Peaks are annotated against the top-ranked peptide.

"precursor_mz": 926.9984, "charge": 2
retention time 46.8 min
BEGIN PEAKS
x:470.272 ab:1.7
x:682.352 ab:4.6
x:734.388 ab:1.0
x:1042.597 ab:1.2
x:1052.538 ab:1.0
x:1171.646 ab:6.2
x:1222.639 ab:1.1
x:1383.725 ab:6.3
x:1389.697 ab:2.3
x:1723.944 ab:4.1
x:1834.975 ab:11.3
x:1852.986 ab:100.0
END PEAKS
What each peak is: 1042.597 is y10; 1171.646 is y11; 1383.725 is y13; 1723.944 is y16; 470.272 is b4; 682.352 is b6; 1052.538 is b10; 1222.639 is b12; 1852.986 is p
Candidate peptides:
1. EAIRPDEVAAIGITNQR | 90%
PTMs: none
Matched intensity: 90%
From protein: Glycerol kinase (glpK, A0A0B7GW15)
Position in protein: 66-82
Neutral mass: 1851.982 Da

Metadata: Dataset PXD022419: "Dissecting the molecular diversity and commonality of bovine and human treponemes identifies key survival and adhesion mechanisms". Conditions of this sample: organism: Treponema phagedenis; material: cell pellet. Protease for the digest: trypsin. Source instrument: Q Exactive.